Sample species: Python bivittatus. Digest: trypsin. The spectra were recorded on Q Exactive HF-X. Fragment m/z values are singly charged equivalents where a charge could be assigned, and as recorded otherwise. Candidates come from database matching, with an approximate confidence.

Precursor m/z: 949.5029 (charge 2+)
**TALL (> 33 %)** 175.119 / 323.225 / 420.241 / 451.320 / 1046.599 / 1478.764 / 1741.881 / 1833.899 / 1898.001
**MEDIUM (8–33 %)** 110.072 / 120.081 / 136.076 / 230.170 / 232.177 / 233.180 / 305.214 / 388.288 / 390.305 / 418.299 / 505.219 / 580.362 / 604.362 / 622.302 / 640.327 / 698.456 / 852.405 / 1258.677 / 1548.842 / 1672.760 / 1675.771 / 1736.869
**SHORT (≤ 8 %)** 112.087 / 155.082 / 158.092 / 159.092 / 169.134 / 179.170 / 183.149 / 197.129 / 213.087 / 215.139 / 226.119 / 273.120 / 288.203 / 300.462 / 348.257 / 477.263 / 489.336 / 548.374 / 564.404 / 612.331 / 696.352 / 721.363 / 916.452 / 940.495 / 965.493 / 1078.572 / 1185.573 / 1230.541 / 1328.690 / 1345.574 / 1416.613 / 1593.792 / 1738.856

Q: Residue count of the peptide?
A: 15 residues.

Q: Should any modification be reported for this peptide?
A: Yes. To report: a TMTpro tag on the N-terminus and deamidation on N1.

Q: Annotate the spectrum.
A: 175.119 -> y1 +R, 721.363 -> y7, 1046.599 -> y10 +LIV, 1258.677 -> y12 +PD, 1478.764 -> y14 +GY, 420.241 -> b1 +[TMTpro]-N[Deamidated], 477.263 -> b2 +G, 640.327 -> b3 +Y, 852.405 -> b5 +PD, 965.493 -> b6 +L, 1078.572 -> b7 +I, 158.092 -> y1-NH3, 273.120 -> y2-NH3, 612.331 -> a3, 940.495 -> p-H2O(2+), 1898.001 -> p, 112.087 -> imm. R-NH3, 120.081 -> imm. F, 136.076 -> imm. Y, 305.214 -> whole tag

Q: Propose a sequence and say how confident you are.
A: [TMTpro]-N[Deamidated]GYPDLIVGAFGVDR (99%)

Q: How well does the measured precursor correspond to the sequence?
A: The theoretical m/z is 949.5026, which gives an error of +0.3 ppm.

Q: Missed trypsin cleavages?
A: No site was missed.

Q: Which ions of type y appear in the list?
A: y1, y7, y10, y12 and y14.